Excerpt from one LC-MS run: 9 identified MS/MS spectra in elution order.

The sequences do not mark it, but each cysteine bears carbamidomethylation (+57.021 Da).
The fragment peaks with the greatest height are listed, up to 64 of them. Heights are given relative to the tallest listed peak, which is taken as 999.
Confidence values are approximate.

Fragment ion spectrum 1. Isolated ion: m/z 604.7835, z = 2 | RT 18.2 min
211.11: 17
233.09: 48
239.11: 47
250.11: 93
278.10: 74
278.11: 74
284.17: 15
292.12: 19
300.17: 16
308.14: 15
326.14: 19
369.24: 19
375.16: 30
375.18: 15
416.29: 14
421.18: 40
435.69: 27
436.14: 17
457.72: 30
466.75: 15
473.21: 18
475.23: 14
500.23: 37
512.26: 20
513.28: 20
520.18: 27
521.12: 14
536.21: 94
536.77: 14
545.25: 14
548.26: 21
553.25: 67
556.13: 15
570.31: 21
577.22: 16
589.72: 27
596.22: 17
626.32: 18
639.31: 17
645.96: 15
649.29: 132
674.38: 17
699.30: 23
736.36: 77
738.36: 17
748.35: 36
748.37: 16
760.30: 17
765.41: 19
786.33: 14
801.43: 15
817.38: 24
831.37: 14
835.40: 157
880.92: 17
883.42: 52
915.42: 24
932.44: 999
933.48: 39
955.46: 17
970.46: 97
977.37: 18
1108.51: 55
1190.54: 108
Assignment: THSFPEFTSR, probability 90%
Modifications: none
Elemental formula: C54H77N15O17
Bond coverage: 5 of 9
Peaks accounted for: y8 at 970.46 | y6 at 736.36 | y7 at 883.42 | b6 at 699.30 | b3 at 326.14 | b4 at 473.21 | a2 at 211.11 | y5 at 639.31 | y9-H2O^2 at 545.25

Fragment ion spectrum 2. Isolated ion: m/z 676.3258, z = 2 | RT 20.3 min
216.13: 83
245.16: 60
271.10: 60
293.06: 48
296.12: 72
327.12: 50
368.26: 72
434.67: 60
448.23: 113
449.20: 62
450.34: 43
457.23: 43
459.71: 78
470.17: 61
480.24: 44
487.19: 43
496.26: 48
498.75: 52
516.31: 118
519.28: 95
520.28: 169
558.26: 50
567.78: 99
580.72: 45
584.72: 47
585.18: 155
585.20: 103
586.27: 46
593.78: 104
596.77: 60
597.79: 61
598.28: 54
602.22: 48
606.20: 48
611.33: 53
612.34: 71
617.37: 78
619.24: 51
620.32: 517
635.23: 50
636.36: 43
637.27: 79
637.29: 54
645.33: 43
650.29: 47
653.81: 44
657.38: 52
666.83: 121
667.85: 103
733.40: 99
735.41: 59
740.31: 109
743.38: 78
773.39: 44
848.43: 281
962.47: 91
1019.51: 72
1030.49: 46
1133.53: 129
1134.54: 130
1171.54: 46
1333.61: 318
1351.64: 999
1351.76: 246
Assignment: FANGNDLTASDVK, probability 99%
Modifications: none
Elemental formula: C57H90N16O22
Bond coverage: 8 of 12
Peaks accounted for: precursor at 1351.64 | y6 at 620.32 | y8 at 848.43 | y11 13C at 1134.54 | y11 at 1133.53 | y4 at 448.23 | y12-H2O^2 at 593.78 | y7 at 733.40 | y5 at 519.28 | y9 at 962.47 | y10 at 1019.51 | b6 at 619.24 | y11-H2O^2 at 558.26 | b6-NH3 at 602.22 | b5-NH3 at 487.19

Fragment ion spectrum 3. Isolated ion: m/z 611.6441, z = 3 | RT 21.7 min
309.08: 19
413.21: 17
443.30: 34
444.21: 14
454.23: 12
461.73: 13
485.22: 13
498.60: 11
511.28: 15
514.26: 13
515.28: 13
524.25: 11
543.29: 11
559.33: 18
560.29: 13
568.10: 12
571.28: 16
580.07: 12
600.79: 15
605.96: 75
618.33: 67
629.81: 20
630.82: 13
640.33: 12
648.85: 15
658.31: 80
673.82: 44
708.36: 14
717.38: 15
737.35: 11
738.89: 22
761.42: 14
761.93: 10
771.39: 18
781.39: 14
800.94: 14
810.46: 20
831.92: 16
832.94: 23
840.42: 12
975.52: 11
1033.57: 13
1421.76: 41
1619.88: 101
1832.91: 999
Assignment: RTEGVDLSNDKMALQR, probability 90%
Modifications: none
Elemental formula: C74H129N25O27S
Bond coverage: 6 of 15
Peaks accounted for: precursor at 1832.91 | b6 at 658.31 | precursor-NH3^3 at 605.96 | y5 at 618.33 | b12^2 at 673.82 | b7 at 771.39 | b4 at 444.21 | b8-H2O at 840.42 | b5 at 543.29

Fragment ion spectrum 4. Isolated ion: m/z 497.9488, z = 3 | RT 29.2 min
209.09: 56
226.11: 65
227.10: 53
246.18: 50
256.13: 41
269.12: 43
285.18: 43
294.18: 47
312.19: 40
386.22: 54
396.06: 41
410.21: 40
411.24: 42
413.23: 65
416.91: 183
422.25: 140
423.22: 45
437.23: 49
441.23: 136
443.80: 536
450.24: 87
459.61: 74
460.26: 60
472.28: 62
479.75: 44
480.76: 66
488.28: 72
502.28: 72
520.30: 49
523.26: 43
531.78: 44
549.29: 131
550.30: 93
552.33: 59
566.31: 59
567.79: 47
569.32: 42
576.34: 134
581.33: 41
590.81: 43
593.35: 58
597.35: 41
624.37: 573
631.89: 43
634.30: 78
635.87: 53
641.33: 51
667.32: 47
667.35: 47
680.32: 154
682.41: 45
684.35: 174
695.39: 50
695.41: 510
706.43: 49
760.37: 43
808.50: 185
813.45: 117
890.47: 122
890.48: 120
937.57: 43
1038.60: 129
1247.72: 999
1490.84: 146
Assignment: DKPLTEIAGHAIVK, probability 90%
Modifications: none
Elemental formula: C67H114N18O20
Bond coverage: 8 of 13
Peaks accounted for: y6 at 624.37 | y7 at 695.41 | y8 at 808.50 | b6 at 684.35 | y11^2 at 576.34 | y10 at 1038.60 | y13^3 at 459.61 | b2-NH3 at 227.10 | y2 at 246.18 | b6-NH3 at 667.32 | b10^2 at 531.78 | b10-NH3^2 at 523.26

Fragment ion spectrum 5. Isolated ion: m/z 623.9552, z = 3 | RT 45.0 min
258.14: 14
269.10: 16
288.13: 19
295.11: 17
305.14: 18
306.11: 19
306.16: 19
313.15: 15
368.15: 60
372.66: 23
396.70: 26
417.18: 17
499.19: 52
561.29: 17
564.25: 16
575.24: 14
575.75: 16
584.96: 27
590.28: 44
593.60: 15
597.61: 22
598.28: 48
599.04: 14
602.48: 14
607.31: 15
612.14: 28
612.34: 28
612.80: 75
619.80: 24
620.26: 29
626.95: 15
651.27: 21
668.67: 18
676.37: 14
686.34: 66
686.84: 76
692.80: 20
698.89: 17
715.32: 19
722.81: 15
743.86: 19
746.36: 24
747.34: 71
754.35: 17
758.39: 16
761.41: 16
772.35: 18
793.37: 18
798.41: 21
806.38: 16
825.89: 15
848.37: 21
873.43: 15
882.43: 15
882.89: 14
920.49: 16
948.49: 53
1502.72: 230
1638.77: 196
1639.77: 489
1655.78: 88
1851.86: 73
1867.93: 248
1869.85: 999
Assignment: TEHMFFEGNRIDAFR, probability 90%
Modifications: none
Elemental formula: C83H120N24O24S
Bond coverage: 7 of 14
Peaks accounted for: precursor at 1869.85 | y13 at 1639.77 | y12 at 1502.72 | y11^2 13C at 686.84 | y10^2 at 612.80 | y11^2 at 686.34 | b3 at 368.15 | y8 at 948.49 | b4 at 499.19 | y14^3 at 590.28 | b14^2 at 848.37

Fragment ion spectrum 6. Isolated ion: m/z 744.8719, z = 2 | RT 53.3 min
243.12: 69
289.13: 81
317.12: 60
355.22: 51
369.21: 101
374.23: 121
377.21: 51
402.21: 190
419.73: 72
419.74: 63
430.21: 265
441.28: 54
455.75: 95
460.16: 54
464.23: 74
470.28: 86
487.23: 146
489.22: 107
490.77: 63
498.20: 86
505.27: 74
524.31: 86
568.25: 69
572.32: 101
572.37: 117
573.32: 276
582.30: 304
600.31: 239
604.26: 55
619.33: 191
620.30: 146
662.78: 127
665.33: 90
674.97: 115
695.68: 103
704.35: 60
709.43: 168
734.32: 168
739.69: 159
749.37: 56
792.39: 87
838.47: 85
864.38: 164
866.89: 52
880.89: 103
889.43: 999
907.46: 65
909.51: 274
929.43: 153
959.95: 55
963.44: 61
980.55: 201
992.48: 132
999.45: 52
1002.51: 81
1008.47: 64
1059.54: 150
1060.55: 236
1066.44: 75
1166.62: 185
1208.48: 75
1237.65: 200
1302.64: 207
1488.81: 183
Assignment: GMGALGLPGDLSSASR, probability 90%
Modifications: none
Elemental formula: C61H105N19O22S
Bond coverage: 4 of 15
Peaks accounted for: y9 at 889.43 | b7-H2O at 582.30 | b5 at 430.21 | b7 at 600.31 | y4-H2O at 402.21 | y11 at 1059.54 | b6 at 487.23 | a7 at 572.32 | y8 at 792.39 | y10 at 1002.51

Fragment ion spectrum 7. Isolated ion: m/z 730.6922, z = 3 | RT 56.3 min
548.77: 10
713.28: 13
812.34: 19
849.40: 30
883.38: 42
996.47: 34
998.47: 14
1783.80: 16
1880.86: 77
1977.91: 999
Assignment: IVPPEEMEVAVFSDDKQTR, probability 90%
Modifications: none
Elemental formula: C95H152N24O33S
Bond coverage: 5 of 18
Peaks accounted for: y17 at 1977.91 | y16 at 1880.86 | y8 at 996.47 | y7 at 849.40 | y15 at 1783.80 | int PPEEME at 713.28

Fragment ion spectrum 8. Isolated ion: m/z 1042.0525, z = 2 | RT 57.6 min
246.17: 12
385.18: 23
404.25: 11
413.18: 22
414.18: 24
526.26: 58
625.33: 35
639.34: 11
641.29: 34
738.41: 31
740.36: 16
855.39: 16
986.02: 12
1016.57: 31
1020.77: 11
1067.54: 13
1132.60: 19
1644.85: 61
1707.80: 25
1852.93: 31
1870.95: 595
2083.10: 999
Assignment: LVPEWIDVDQENLKGTVK, probability 90%
Modifications: none
Elemental formula: C94H151N23O30
Bond coverage: 6 of 17
Peaks accounted for: precursor at 2083.10 | y16 at 1870.95 | y14 at 1644.85 | b5 at 625.33 | int PEWID at 641.29 | y9 at 1016.57 | b6 at 738.41 | y16-H2O at 1852.93 | int PEWIDV at 740.36 | b9 at 1067.54 | y4 at 404.25

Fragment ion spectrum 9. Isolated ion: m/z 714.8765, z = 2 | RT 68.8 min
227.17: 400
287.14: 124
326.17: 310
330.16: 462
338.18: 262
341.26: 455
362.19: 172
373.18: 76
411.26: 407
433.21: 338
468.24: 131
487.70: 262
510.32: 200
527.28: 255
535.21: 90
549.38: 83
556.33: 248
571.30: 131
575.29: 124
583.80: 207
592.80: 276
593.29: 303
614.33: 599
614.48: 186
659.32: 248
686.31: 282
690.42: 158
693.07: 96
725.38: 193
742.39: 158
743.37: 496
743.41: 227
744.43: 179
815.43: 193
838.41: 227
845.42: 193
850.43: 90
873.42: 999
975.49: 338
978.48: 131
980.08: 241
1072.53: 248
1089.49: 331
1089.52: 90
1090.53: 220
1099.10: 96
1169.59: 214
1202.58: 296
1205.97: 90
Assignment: ILLDTMQYLYR, probability 99%
Modifications: none
Elemental formula: C66H105N15O18S
Bond coverage: 7 of 10
Peaks accounted for: y6 at 873.42 | y4 at 614.33 | y8 at 1089.49 | y9-H2O^2 13C at 593.29 | y9 at 1202.58 | y9-H2O^2 at 592.80 | y2 at 338.18 | b5 at 556.33 | b7 at 815.43 | y5 at 742.39 | b8 at 978.48

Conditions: Proteins were digested with trypsin.